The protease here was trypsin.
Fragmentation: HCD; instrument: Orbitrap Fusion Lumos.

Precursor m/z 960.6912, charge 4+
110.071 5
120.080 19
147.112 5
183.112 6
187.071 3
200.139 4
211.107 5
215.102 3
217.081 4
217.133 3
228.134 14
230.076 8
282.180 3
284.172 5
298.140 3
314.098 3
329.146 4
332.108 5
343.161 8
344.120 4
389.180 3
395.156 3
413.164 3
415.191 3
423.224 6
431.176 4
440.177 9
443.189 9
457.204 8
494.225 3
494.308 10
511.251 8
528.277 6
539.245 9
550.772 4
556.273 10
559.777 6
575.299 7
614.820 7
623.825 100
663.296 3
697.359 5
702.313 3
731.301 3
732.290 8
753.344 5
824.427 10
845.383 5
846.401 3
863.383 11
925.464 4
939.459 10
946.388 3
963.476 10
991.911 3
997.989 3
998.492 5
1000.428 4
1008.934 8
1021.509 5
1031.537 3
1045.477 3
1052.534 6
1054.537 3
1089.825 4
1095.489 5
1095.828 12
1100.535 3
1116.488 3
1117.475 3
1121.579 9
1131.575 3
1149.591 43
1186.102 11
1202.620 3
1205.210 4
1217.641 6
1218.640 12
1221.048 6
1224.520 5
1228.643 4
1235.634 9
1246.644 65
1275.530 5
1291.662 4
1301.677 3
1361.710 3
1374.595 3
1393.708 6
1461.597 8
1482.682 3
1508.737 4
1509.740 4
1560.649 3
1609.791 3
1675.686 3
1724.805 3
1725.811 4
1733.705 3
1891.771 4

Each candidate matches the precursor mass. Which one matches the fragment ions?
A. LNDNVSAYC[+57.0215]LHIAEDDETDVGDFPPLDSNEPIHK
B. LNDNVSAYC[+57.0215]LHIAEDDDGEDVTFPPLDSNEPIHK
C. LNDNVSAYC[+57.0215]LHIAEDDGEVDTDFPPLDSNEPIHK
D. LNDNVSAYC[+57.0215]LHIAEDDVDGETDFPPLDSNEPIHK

Pick C, LNDNVSAYC[+57.0215]LHIAEDDGEVDTDFPPLDSNEPIHK.

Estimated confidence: 99%
Peak labels: 110.071 is H immonium, 120.080 is F immonium, 147.112 is y1, 187.071 is internal GE, 200.139 is a2, 211.107 is b2-NH3, 215.102 is internal VD, 217.081 is internal DT, 228.134 is b2, 230.076 is internal ND, 284.172 is y2, 314.098 is internal DTD-H2O, 329.146 is internal DNV, 332.108 is internal DTD, 343.161 is b3, 344.120 is internal NDN, 423.224 is internal PPLD, 431.176 is internal VDTD, 440.177 is b4-NH3, 443.189 is internal NDNV, 457.204 is b4, 494.308 is y4, 528.277 is a5, 539.245 is b5-NH3, 556.273 is b5, 575.299 is y10++, 614.820 is y11-H2O++, 623.825 is y11++, 697.359 is y12++, 824.427 is y7, 939.459 is y8, 1000.428 is b18-NH3++, 1008.934 is b18++, 1052.534 is y9, 1095.489 is y29+++, 1095.828 is y29+++ 13C, 1131.575 is y10-H2O, 1149.591 is y10, 1246.644 is y11, 1393.708 is y12, 1508.737 is y13, 1509.740 is y13 13C, 1609.791 is y14, 1724.805 is y15, 1725.811 is y15 13C